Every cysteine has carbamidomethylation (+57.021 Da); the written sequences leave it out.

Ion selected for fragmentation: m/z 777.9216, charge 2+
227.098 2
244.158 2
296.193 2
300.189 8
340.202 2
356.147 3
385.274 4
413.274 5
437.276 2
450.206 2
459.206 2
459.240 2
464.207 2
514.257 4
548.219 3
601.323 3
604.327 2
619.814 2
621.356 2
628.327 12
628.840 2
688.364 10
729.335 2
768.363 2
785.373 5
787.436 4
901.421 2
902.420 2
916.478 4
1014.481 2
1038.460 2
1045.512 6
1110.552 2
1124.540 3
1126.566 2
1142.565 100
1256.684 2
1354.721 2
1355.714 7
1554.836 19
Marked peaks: 300.189 -> b3, 413.274 -> b4, 514.257 -> y9-H2O^2, 601.323 -> y5, 619.814 -> y11-NH3^2, 621.356 -> b6-H2O, 628.327 -> y11^2, 688.364 -> y6, 787.436 -> y7, 916.478 -> y8, 1045.512 -> y9, 1124.540 -> y10-H2O, 1142.565 -> y10, 1354.721 -> y12, 1554.836 -> parent
Peptide candidates: {"TVVLPEEVSKDNPK": "very strong"}
Monoisotopic mass: 1553.8301 Da | Error: -0.9 ppm | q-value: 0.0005 | Protein match: Clusterin (Clu, Q06890) | Location: 415-428 | Neutral mass: 1553.829 Da | Stretches of unproven order: T1-V2, K10-K14

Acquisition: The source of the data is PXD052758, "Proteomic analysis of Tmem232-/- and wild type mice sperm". Sample source (organism): Mus musculus. Sample conditions: material: sperm from caudal epididymis; time: 8 weeks old; multiplexed genotypes: Tmem232 knockout and wild type. The proteins had been digested by trypsin. Recorded on timsTOF Pro. Where isotope peaks gave a fragment's charge, it was converted to its singly charged m/z.